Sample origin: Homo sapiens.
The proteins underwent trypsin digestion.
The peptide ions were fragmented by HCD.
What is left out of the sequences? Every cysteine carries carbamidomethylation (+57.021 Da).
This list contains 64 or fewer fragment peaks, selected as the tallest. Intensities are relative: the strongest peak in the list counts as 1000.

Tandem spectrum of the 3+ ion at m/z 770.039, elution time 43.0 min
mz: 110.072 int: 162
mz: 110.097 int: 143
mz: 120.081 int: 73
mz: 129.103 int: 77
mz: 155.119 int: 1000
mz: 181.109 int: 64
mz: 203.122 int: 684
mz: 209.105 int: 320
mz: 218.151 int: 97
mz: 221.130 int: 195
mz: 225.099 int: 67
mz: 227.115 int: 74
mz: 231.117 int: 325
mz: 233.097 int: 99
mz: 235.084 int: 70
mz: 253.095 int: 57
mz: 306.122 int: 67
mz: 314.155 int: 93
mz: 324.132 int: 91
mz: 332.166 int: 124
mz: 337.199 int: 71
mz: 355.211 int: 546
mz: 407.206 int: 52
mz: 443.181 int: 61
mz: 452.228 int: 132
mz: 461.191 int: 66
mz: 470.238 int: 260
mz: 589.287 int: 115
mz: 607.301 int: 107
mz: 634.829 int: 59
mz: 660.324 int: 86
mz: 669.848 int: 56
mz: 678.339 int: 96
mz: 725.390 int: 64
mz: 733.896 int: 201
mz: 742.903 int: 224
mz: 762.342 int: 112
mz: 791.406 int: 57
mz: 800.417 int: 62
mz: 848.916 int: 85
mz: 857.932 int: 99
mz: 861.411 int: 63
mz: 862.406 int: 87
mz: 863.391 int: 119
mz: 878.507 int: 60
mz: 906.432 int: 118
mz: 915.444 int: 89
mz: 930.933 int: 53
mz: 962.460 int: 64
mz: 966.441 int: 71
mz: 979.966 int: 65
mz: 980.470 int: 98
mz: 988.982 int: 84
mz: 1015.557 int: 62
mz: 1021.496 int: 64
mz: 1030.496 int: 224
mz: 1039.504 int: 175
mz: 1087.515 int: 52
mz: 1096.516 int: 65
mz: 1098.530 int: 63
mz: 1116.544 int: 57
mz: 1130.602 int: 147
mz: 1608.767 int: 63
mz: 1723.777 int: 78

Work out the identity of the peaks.
* 110.072 = immonium H
* 120.081 = immonium F
* 129.103 = y1-H2O
* 181.109 = internal HA-CO
* 203.122 = a2
* 209.105 = internal HA
* 218.151 = y2
* 225.099 = internal HN(deam)-CO
* 231.117 = b2
* 233.097 = internal MT
* 253.095 = internal HN(deam)
* 314.155 = b3-H2O
* 324.132 = internal AHN(deam)
* 332.166 = b3
* 337.199 = y3-H2O
* 355.211 = y3
* 452.228 = y4-H2O
* 461.191 = internal HAHN(deam)
* 470.238 = y4
* 607.301 = y5
* 678.339 = y6
* 742.903 = y13(2+)
* 791.406 = y14-H2O(2+)
* 800.417 = y14(2+)
* 857.932 = y15(2+)
* 906.432 = y16-H2O(2+)
* 915.444 = y16(2+)
* 979.966 = y17-H2O(2+)
* 980.470 = y17-NH3(2+)
* 988.982 = y17(2+)
* 1030.496 = y18-H2O(2+)
* 1039.504 = y18(2+)
* 1096.516 = y19-NH3(2+)
* 1116.544 = y10

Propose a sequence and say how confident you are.
VMTFDDDIRVPFGHAHN(deam)HAK
Certainty: 99%

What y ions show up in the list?
y2, y3, y4, y5, y6, y10, y13, y14, y15, y16, y17 and y18.

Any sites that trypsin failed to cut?
1 missed: after R9.

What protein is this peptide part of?
Armadillo repeat-containing protein 6 (ARMC6, Q6NXE6), residues 248 to 267.